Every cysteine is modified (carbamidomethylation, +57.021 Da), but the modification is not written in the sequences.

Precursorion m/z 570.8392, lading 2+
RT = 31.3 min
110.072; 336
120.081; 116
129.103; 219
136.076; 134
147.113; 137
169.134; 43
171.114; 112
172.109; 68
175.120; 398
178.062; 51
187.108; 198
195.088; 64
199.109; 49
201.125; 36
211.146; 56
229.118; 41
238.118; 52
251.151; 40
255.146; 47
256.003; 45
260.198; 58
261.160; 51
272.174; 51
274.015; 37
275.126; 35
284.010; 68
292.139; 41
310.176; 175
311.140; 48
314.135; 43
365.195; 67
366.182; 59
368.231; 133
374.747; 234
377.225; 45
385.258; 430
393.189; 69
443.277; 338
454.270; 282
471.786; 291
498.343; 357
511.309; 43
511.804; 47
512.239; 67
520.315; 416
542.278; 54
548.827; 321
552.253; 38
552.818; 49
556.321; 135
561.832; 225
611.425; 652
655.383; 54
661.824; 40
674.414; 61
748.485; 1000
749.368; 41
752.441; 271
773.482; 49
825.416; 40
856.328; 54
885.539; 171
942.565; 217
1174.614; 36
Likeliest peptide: TPGHHLLPLR (99%)
Mods: none
Precursor error: +6.6 ppm
Backbone bonds with an ion: 8 of 9
From protein: Sphingosine 1-phosphate receptor 2 (S1PR2, O95136)
Taxon: Homo sapiens
Observed mass: 1139.664 Da
What each peak is: immonium H at 110.072, a2 at 171.114, y1 at 175.120, int GH at 195.088, b2 at 199.109, int LP at 211.146, b3-H2O at 238.118, int HL at 251.151, int HH at 275.126, a4 at 365.195, y3-NH3 at 368.231, y6 2+ at 374.747, y3 at 385.258, b4 at 393.189, y7 2+ at 443.277, y8 2+ at 471.786, y4 at 498.343, y9-NH3 2+ at 511.804, b5-H2O at 512.239, y9 2+ at 520.315, p-H2O 2+ at 561.832, y5 at 611.425, y6 at 748.485, y7 at 885.539, y8 at 942.565

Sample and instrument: Sample species: Homo sapiens. Fragmented by HCD.